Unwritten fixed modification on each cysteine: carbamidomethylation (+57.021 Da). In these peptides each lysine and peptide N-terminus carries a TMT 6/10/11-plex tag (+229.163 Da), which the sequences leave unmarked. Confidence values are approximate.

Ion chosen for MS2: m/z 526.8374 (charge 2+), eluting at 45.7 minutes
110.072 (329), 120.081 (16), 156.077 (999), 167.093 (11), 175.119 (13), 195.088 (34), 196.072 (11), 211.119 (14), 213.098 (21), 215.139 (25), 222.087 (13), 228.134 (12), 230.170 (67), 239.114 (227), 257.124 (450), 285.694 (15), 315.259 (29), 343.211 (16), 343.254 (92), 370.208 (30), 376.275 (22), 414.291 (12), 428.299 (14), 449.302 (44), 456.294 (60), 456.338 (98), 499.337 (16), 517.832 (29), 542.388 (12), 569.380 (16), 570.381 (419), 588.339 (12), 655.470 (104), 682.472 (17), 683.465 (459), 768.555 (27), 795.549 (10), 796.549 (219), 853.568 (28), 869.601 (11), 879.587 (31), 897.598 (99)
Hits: {"LLNIITH": "99%"}
Precursor error: +0.9 ppm | From protein: Chaperone protein HtpG (htpG, A0ABX6NKX9) | Organism: Oceanidesulfovibrio marinus | Cleavage: one end was not made by the enzyme | Order not shown by the fragments: none
Ion assignments: y1 at 156.08 | y2 at 257.12 | y3 at 370.21 | b1 at 343.25 | b2 at 456.34 | b3 at 570.38 | b4 at 683.47 | b5 at 796.55 | b6 at 897.60 | y2-H2O at 239.11 | b6-H2O at 879.59 | a1 at 315.26 | a3 at 542.39 | a4 at 655.47 | a5 at 768.56 | a6 at 869.60 | precursor-H2O^2 at 517.83 | int. IT at 215.14 | int. LN at 228.13 | imm. H at 110.07 | whole tag at 230.17

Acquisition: The sample was prepared from Oceanidesulfovibrio marinus. The sample: run type: fraction series; strain: CS1; material: cells. Digested with trypsin. Instrument: Q Exactive Plus; fragmentation: HCD.